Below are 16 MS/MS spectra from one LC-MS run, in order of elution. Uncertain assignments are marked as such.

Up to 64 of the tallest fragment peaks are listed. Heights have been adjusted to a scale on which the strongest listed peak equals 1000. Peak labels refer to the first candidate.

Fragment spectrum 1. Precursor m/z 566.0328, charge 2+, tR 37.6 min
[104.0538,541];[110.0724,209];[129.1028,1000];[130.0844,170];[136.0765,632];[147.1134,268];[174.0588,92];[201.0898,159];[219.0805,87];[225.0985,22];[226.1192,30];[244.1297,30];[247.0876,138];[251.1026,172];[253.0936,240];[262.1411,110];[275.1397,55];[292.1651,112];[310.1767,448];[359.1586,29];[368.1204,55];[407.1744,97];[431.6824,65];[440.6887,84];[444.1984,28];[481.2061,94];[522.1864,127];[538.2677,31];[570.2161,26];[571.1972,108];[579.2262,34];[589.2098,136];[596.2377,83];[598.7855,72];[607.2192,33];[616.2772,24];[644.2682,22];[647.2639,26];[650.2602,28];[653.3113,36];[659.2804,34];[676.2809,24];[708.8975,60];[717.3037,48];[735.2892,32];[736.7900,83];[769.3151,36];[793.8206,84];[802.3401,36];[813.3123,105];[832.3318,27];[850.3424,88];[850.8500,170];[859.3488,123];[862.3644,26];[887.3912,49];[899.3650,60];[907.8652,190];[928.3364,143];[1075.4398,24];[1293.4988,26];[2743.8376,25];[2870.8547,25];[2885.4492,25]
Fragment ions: none made
Proposed peptides: no reliable match

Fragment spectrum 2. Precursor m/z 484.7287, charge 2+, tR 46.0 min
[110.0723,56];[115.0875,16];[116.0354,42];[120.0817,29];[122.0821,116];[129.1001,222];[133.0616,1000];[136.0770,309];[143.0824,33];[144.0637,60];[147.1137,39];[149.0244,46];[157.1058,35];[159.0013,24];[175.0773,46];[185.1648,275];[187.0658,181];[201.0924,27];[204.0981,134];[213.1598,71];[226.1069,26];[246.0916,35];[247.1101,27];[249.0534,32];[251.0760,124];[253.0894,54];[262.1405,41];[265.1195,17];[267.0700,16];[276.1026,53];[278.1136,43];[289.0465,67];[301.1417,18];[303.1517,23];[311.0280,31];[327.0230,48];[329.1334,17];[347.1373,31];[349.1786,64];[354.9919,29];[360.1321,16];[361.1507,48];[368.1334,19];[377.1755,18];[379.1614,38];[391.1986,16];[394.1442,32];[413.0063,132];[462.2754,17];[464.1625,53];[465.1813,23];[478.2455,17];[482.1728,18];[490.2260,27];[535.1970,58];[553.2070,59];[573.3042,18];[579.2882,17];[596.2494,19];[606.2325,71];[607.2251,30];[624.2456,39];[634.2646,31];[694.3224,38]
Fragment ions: none made
Proposed peptides: unknown

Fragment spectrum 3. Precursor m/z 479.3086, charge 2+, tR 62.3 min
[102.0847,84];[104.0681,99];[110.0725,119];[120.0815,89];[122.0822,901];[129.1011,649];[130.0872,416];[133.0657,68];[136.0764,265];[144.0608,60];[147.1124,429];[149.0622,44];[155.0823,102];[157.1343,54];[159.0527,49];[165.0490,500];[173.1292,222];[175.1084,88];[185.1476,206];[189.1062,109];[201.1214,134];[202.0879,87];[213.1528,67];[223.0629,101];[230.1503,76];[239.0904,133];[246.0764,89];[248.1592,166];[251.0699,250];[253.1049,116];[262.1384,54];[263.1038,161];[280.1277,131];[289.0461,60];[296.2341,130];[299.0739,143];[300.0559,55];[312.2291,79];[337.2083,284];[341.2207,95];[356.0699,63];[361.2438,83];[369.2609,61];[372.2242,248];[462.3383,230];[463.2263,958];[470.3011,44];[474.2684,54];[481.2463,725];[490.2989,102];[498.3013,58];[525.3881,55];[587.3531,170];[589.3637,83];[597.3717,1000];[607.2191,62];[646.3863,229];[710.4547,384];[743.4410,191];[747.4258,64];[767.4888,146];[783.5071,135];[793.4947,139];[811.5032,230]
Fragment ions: 147.1124 is y1, 248.1592 is y2, 361.2438 is y3, 369.2609 is b3, 597.3717 is b5, 710.4547 is b6, 811.5032 is b7, 129.1011 is y1-H2O, 130.0872 is y1-NH3, 230.1503 is y2-H2O, 793.4947 is b7-H2O, 783.5071 is a7, 470.3011 is parent-H2O++, 498.3013 is internal LRLD
Proposed peptides:
#1 VLRLDLTK - more likely than not

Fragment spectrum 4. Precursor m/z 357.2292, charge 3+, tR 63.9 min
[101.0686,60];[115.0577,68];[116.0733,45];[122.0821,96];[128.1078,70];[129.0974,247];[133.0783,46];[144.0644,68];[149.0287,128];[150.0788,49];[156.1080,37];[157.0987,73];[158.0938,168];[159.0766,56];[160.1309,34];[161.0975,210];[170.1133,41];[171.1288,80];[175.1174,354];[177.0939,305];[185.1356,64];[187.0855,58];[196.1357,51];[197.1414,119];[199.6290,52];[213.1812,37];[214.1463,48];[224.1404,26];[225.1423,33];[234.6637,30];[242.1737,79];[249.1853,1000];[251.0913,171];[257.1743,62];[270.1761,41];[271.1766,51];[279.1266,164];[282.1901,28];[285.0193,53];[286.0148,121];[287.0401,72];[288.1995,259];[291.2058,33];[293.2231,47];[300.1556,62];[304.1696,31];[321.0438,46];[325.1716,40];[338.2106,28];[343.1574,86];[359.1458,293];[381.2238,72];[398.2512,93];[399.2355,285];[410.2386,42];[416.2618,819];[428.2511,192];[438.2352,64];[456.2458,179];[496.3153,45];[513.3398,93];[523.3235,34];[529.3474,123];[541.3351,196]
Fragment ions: 175.1174 is y1, 288.1995 is y2, 416.2618 is y3, 529.3474 is y4, 428.2511 is b4, 541.3351 is b5, 158.0938 is y1-NH3, 271.1766 is y2-NH3, 398.2512 is y3-H2O, 399.2355 is y3-NH3, 410.2386 is b4-H2O, 523.3235 is b5-H2O, 513.3398 is a5, 300.1556 is internal GEL
Proposed peptides:
#1 LKGELIQLR - highly likely

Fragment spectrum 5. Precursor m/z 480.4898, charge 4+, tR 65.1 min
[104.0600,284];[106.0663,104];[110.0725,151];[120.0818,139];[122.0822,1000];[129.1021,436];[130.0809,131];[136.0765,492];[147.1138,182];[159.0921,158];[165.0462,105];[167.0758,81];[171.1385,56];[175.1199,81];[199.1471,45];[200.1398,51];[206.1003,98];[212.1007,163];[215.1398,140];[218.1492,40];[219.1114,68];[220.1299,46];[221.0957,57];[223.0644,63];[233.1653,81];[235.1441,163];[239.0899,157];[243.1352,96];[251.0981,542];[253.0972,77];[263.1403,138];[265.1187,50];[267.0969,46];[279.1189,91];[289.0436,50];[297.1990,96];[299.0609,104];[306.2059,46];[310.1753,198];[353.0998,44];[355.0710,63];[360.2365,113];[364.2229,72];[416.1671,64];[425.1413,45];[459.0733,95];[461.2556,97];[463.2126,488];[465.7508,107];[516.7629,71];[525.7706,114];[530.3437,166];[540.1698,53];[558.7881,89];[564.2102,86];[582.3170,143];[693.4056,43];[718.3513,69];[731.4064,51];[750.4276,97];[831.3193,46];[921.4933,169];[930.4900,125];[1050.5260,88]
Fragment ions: 147.1138 is y1, 218.1492 is y2, 930.4900 is y8, 465.7508 is y8++, 558.7881 is y9++, 263.1403 is b2, 129.1021 is y1-H2O, 200.1398 is y2-H2O, 235.1441 is a2, 110.0725 is Imm-H, 136.0765 is Imm-Y, 159.0921 is Imm-W
Proposed peptides:
#1 VYMPNPTWPNHHNIAK - highly likely

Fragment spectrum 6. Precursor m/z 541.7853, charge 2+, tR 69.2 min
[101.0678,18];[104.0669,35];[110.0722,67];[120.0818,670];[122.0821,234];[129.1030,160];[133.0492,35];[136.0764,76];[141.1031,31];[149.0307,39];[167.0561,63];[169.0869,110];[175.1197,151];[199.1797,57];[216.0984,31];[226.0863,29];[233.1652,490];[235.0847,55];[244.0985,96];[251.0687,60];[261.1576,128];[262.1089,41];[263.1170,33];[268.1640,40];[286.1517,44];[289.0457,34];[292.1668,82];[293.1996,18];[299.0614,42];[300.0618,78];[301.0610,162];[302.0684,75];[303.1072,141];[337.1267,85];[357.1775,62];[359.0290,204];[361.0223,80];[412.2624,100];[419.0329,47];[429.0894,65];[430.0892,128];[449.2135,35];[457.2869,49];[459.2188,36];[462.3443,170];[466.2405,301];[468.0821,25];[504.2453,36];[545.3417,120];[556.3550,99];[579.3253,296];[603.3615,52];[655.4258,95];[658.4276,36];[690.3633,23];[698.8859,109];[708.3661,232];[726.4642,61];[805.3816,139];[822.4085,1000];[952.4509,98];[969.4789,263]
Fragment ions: 175.1197 is y1, 466.2405 is y3, 579.3253 is y4, 708.3661 is y5, 822.4085 is y6, 969.4789 is y7, 261.1576 is b2, 504.2453 is b4, 286.1517 is y2-NH3, 449.2135 is y3-NH3, 690.3633 is y5-H2O, 805.3816 is y6-NH3, 952.4509 is y7-NH3, 233.1652 is a2, 357.1775 is internal NEI, 120.0818 is Imm-F, 136.0764 is Imm-Y
Proposed peptides:
#1 LFNEIYQR - almost certain

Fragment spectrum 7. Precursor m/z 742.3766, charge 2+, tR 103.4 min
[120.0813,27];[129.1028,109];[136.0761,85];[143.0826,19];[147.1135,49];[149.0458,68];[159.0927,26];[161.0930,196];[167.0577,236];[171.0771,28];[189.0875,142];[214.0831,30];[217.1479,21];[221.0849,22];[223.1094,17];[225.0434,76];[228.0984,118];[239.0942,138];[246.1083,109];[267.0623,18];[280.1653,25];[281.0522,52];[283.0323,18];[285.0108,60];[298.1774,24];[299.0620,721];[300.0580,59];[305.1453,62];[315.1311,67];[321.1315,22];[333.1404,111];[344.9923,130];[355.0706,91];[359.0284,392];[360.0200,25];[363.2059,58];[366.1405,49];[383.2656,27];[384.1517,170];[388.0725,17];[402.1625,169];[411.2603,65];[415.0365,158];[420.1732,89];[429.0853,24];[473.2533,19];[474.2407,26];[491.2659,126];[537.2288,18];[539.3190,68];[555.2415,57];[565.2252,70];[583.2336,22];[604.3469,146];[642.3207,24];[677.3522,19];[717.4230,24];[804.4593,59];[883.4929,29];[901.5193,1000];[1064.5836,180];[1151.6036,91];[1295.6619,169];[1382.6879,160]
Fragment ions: 1064.5836 is y9, 1151.6036 is y10, 1295.6619 is y12, 1382.6879 is y13, 189.0875 is b2, 333.1404 is b4, 420.1732 is b5, 171.0771 is b2-H2O, 315.1311 is b4-H2O, 402.1625 is b5-H2O, 161.0930 is a2, 305.1453 is a4
Proposed peptides:
#1 TSSGSRHRPASGQR - less likely

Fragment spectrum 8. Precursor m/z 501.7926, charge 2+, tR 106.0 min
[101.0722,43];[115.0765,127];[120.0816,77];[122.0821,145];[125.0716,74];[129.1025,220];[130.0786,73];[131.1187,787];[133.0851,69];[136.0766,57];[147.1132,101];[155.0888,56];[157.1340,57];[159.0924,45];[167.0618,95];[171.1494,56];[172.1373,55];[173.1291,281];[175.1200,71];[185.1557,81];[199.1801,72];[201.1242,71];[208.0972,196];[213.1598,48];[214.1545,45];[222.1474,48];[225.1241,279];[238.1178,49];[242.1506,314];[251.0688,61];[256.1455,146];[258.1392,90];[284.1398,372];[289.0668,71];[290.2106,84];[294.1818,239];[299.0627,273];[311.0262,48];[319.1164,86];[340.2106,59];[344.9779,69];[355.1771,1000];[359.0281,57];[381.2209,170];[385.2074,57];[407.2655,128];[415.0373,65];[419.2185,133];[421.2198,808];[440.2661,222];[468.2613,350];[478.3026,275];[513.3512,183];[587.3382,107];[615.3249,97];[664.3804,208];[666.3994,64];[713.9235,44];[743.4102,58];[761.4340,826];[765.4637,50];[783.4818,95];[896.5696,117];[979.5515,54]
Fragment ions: 147.1132 is y1, 294.1818 is y2, 407.2655 is y3, 478.3026 is y4, 664.3804 is y5, 761.4340 is y6, 381.2209 is y6++, 242.1506 is b2, 129.1025 is y1-H2O, 225.1241 is b2-NH3, 214.1545 is a2, 355.1771 is internal PWA, 468.2613 is internal PWAI, 615.3249 is internal PWAIF, 101.0722 is Imm-Q, 120.0816 is Imm-F, 159.0924 is Imm-W
Proposed peptides:
#1 LQPWAIFK - almost certain

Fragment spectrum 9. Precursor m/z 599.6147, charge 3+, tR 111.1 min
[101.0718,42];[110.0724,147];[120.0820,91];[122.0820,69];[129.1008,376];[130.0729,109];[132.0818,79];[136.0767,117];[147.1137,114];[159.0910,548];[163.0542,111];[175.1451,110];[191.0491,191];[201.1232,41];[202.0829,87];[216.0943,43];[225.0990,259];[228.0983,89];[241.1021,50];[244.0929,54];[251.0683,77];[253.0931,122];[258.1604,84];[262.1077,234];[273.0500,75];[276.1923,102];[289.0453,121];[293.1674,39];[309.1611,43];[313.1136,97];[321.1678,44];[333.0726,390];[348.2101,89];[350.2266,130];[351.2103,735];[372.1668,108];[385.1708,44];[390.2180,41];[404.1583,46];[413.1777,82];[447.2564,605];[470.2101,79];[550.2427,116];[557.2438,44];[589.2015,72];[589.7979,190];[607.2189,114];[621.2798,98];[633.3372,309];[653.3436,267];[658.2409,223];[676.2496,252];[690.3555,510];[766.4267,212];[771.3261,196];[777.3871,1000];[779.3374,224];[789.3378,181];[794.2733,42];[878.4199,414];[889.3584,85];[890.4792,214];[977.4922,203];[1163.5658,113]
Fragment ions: none made
Proposed peptides: none found

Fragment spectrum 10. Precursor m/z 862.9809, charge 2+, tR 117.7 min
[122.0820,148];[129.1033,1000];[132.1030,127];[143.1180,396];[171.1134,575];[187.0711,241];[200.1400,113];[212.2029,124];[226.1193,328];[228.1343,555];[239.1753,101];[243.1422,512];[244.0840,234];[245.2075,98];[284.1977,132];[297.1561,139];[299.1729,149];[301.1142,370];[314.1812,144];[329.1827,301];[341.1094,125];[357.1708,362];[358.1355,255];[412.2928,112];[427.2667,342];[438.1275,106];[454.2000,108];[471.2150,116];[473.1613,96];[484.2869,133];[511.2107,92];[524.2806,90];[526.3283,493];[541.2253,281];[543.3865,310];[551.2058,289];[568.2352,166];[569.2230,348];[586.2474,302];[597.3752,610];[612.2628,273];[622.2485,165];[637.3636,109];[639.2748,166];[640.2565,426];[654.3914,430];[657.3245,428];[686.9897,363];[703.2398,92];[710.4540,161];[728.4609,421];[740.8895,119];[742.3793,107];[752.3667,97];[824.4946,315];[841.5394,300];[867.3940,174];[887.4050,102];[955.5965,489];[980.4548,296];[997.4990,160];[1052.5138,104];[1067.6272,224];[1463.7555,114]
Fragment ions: 132.1030 is y1, 543.3865 is y5, 728.4609 is y7, 841.5394 is y8, 955.5965 is y9, 171.1134 is b2, 228.1343 is b3, 357.1708 is b4, 471.2150 is b5, 586.2474 is b6, 997.4990 is b10, 740.8895 is b15++, 284.1977 is y3-H2O, 526.3283 is y10-NH3++, 454.2000 is b5-NH3, 568.2352 is b6-H2O, 569.2230 is b6-NH3, 639.2748 is b7-H2O, 640.2565 is b7-NH3, 752.3667 is b8-H2O, 867.3940 is b9-NH3, 980.4548 is b10-NH3, 1463.7555 is b15-NH3, 143.1180 is a2, 200.1400 is a3, 329.1827 is a4, 187.0711 is internal GE, 299.1729 is internal ALN, 301.1142 is internal GEN, 314.1812 is internal ANK, 358.1355 is internal GGEN, 412.2928 is internal KIGI, 427.2667 is internal LANK
Proposed peptides:
#1 LGGENDALNLANKIGII - almost certain

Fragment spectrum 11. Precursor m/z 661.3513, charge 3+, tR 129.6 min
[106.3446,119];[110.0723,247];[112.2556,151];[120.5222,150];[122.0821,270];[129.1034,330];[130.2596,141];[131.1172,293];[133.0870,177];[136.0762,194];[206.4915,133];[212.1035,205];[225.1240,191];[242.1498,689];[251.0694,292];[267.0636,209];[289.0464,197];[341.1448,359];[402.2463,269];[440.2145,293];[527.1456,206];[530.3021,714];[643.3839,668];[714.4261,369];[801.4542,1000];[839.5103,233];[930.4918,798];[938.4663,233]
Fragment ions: none made
Proposed peptides: unassigned

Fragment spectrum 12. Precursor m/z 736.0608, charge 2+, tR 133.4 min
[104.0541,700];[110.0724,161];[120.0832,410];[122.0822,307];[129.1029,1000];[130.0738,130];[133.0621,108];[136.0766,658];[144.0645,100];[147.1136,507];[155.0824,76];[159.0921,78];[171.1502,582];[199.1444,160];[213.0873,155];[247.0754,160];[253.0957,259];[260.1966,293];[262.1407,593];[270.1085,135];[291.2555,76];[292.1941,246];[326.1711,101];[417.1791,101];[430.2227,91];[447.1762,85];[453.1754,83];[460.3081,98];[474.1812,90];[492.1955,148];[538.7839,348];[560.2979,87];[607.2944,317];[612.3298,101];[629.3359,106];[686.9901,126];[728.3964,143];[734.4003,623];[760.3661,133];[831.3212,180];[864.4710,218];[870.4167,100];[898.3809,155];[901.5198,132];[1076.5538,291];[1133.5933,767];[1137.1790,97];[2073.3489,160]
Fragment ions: none made
Proposed peptides: unassigned

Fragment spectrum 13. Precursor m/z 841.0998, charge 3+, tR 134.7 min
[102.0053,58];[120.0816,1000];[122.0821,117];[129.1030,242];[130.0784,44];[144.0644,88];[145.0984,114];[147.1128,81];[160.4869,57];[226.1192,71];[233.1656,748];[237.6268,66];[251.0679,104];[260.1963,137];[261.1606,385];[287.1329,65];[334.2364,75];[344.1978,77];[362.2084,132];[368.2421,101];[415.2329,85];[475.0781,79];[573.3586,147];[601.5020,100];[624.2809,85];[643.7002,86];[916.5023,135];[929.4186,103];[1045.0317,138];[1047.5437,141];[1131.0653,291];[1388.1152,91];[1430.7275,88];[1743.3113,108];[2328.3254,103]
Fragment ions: 147.1128 is y1, 260.1963 is y2, 573.3586 is y5, 916.5023 is y8, 1047.5437 is y9, 1045.0317 is y19++, 1131.0653 is y21++, 261.1606 is b2, 362.2084 is b3, 129.1030 is y1-H2O, 344.1978 is b3-H2O, 415.2329 is b4-H2O, 233.1656 is a2, 120.0816 is Imm-F
Proposed peptides:
#1 FLTAGGELNKNTDIMDEVLAELK - highly likely

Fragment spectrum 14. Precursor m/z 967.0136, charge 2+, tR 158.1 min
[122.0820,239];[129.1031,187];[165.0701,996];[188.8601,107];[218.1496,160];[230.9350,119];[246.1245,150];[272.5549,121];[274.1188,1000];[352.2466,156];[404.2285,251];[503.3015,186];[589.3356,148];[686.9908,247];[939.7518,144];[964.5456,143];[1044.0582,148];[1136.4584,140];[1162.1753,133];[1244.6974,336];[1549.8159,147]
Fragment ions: 218.1496 is y2, 404.2285 is y3, 503.3015 is y4, 1244.6974 is y11, 274.1188 is b2, 129.1031 is y1-H2O, 246.1245 is a2
Proposed peptides:
#1 SWITNSPIADVFVVWAK - highly likely

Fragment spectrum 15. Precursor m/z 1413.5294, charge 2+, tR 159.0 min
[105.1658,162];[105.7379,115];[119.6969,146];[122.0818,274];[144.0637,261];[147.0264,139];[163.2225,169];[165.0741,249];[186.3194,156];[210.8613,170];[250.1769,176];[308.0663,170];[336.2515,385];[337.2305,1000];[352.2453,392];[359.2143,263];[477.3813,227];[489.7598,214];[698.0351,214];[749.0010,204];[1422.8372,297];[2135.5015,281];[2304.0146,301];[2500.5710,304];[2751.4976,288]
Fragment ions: none made
Proposed peptides: unidentified

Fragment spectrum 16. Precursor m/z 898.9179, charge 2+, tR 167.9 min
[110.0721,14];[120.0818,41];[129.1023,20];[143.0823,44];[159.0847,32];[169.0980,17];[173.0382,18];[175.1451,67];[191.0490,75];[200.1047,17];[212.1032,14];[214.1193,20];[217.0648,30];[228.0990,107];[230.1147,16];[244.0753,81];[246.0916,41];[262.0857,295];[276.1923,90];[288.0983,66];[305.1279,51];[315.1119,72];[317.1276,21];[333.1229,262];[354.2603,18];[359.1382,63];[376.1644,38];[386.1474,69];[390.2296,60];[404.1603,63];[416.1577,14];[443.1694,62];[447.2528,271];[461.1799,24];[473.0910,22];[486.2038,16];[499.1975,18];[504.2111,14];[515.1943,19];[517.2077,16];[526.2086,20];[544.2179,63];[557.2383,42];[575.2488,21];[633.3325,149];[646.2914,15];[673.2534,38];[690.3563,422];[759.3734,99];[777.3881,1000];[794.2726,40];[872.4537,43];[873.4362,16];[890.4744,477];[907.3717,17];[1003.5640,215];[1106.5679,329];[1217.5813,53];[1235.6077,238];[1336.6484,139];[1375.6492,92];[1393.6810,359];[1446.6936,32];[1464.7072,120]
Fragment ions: none made
Proposed peptides: no confident match

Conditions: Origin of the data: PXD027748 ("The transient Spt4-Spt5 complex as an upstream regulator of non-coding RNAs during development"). Sample organism: Paramecium tetraurelia. The study examines the role of the Spt4-Spt5 elongation complex in germline non-coding transcription during meiosis in Paramecium tetraurelia. Cells expressing 3xFLAG-tagged Spt4mB or Spt5m, and control cells, were harvested at the start of the sexual cycle, and anti-FLAG pull-downs were analysed by mass spectrometry to identify interacting proteins. Sample conditions: material: whole-cell extract; time: beginning of sexual cycle (meiosis); medium: WGP medium, then starved; extract: anti-FLAG immunoprecipitate. Protease: trypsin. The measurements were made on Q Exactive.